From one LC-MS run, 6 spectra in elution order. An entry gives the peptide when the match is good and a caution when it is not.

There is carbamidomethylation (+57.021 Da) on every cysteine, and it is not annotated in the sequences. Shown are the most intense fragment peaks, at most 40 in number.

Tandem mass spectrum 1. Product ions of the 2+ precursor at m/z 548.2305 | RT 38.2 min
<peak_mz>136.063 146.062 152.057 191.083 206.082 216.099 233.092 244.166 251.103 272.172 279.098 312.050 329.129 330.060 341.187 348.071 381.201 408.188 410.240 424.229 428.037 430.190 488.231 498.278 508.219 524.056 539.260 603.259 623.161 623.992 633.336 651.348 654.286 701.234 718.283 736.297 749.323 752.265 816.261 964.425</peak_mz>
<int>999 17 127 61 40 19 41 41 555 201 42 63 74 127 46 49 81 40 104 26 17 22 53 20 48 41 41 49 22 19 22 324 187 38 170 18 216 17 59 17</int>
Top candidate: MSQPGSPS(+79.97)PK
Certainty: probable, 85%
Other possibilities: n/a
Taxon: Homo sapiens
Peaks accounted for:
| m/z | ion |
|---|---|
| 651.35 | y7-H3PO4 |
| 749.32 | y7 |
| 410.24 | y4-H3PO4 |
| 329.13 | b3-H2O |
| 191.08 | a2 |
| 508.22 | y4 |
| 244.17 | y2 |
| 430.19 | y8-H2O(2+) |
| 964.43 | y9 |

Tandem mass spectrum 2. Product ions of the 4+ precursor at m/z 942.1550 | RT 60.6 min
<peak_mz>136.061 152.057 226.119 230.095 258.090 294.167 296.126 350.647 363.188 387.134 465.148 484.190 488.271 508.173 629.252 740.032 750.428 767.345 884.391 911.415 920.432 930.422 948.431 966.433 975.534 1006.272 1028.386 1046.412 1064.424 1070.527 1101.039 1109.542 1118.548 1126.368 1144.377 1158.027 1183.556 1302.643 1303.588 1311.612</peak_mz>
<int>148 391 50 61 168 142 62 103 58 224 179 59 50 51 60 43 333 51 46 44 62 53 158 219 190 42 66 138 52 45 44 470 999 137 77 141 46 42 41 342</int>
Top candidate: RHS(+79.97)S(+79.97)VSDSQPCEPPSVGTEYSQGASPQPQHQLK
Certainty: likely, 70%
Other possibilities: RHS(+79.97)SVS(+79.97)DSQPCEPPSVGTEYSQGASPQPQHQLK, unlikely, 15%
Taxon: Homo sapiens
Peaks accounted for (first sequence):
| m/z | ion |
|---|---|
| 1118.55 | y21(2+) |
| 1109.54 | y21-H2O(2+) |
| 1311.61 | y24(2+) |
| 750.43 | y6 |
| 387.13 | internal-PCE |
| 975.53 | y8 |
| 465.15 | b7(2+) |
| 258.09 | internal-PC |
| 294.17 | b2 |
| 1126.37 | b9-H2O |
| 1144.38 | b9 |
| 230.10 | internal-PC-CO |
| 629.25 | b5-H3PO4 |
| 363.19 | b3-H3PO4 |
| 488.27 | y8(2+) |
| 226.12 | internal-QP |

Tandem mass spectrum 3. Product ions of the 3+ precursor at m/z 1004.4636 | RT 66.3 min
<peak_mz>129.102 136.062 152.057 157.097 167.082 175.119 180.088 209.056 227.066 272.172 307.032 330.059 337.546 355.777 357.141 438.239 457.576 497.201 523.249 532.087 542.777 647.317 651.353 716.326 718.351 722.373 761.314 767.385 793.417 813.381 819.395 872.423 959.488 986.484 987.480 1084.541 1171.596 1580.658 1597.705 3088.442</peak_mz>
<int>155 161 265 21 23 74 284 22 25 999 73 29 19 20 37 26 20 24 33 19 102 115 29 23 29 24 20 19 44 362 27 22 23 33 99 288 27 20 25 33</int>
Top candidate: AAKPGPAEAPSPTASPSGDAS(+79.97)PPATAPYDPR
Certainty: possible, 40%
Other possibilities: AAKPGPAEAPSPTAS(+79.97)PSGDASPPATAPYDPR, unlikely, 25%; AAKPGPAEAPS(+79.97)PTASPSGDASPPATAPYDPR, unlikely, 20%
Taxon: Homo sapiens
Peaks accounted for (first sequence):
| m/z | ion |
|---|---|
| 272.17 | y2 |
| 1084.54 | y10 |
| 647.32 | y5 |
| 542.78 | y10(2+) |
| 987.48 | y9 |
| 175.12 | y1 |
| 793.42 | b9 |
| 357.14 | internal-PSGD |
| 523.25 | internal-PGPAEA |
| 718.35 | y6 |
| 819.40 | y7 |
| 722.37 | b8 |
| 959.49 | b11-H2O |
| 872.42 | y8-H2O |

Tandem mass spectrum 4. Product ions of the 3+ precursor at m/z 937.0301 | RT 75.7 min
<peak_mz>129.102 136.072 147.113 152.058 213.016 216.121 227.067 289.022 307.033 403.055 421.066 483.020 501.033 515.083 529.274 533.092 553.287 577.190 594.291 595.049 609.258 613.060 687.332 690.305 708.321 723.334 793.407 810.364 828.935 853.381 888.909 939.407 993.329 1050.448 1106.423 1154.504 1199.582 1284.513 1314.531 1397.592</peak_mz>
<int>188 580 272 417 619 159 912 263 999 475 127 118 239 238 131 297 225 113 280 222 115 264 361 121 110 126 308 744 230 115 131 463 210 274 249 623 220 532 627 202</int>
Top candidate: SKDYDVYS(+79.97)DNDICSQESEDNFAK
Certainty: likely, 75%
Other possibilities: S(+79.97)KDYDVYSDNDICSQESEDNFAK, unlikely, 15%
Taxon: Homo sapiens
Peaks accounted for (first sequence):
| m/z | ion |
|---|---|
| 810.36 | y7 |
| 1314.53 | y11 |
| 1154.50 | y10 |
| 1284.51 | b11-H3PO4 |
| 939.41 | y8 |
| 594.29 | y5 |
| 1050.45 | y9-NH3 |
| 147.11 | y1 |
| 1397.59 | b12-H3PO4 |
| 129.10 | y1-H2O |
| 723.33 | y6 |
| 690.31 | b6-H2O |
| 609.26 | b5 |
| 853.38 | b7-H2O |
| 708.32 | b6 |

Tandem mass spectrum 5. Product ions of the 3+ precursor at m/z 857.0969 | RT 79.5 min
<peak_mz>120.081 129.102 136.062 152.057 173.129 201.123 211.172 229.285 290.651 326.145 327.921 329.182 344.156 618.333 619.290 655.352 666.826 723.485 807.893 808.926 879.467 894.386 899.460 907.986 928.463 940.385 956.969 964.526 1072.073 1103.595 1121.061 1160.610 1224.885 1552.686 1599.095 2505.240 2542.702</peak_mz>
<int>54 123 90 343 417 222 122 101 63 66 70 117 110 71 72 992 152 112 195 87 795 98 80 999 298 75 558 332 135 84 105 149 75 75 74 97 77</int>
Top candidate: TVQSQIGPPLTDSRPLGS(+79.97)PPNATR
Certainty: likely, 80%
Other possibilities: TVQSQIGPPLTDS(+79.97)RPLGSPPNATR, unlikely, 5%
Taxon: Homo sapiens
Peaks accounted for (first sequence):
| m/z | ion |
|---|---|
| 907.99 | y18-H3PO4(2+) |
| 655.35 | y6 |
| 879.47 | y17-H3PO4(2+) |
| 956.97 | y18(2+) |
| 173.13 | a2 |
| 964.53 | y19-H3PO4(2+) |
| 928.46 | y17(2+) |
| 201.12 | b2 |
| 666.83 | y12(2+) |
| 1072.07 | y21-H3PO4(2+) |
| 329.18 | b3 |
| 344.16 | internal-QSQ |
| 1121.06 | y21(2+) |
| 326.15 | internal-QSQ-H2O |

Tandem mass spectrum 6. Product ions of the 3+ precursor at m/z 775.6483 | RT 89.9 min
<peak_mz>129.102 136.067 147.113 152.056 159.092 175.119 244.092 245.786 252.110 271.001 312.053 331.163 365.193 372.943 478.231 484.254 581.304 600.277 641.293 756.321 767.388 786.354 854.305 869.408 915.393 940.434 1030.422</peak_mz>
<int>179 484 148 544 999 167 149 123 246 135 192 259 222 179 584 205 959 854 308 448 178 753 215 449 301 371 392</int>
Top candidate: GRAEGEWEDQEALDYFS(+79.97)DK
Certainty: confident, 99%
Other possibilities: n/a
Taxon: Homo sapiens
Peaks accounted for:
| m/z | ion |
|---|---|
| 159.09 | imm(W) |
| 600.28 | b6 |
| 786.35 | b7 |
| 478.23 | y4-H3PO4 |
| 869.41 | y7-H3PO4 |
| 756.32 | y6-H3PO4 |
| 1030.42 | b9 |
| 940.43 | y8-H3PO4 |
| 641.29 | y5-H3PO4 |
| 915.39 | b8 |
| 331.16 | y3-H3PO4 |
| 854.31 | y6 |
| 129.10 | y1-H2O |
| 244.09 | internal-DQ |
| 147.11 | y1 |

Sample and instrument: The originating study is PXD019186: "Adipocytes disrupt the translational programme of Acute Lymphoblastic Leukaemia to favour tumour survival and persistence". Taxonomy: Homo sapiens. The study asks how bone marrow adipocytes change the signalling of acute lymphoblastic leukaemia cells. Nalm-6 cells were co-cultured with 3T3-L1 adipocytes or pre-adipocytes for 24 or 72 h, then profiled by label-free phosphoproteomics. There were two biological replicates per condition, each injected twice. The sample: strain: Nalm-6; material: leukaemia cells isolated from co-culture; health: acute lymphoblastic leukaemia; medium: RPMI 1640 with 10% FBS; extract: phosphopeptides (TiO2 enrichment). Proteolysis: trypsin. Instrument: Q Exactive.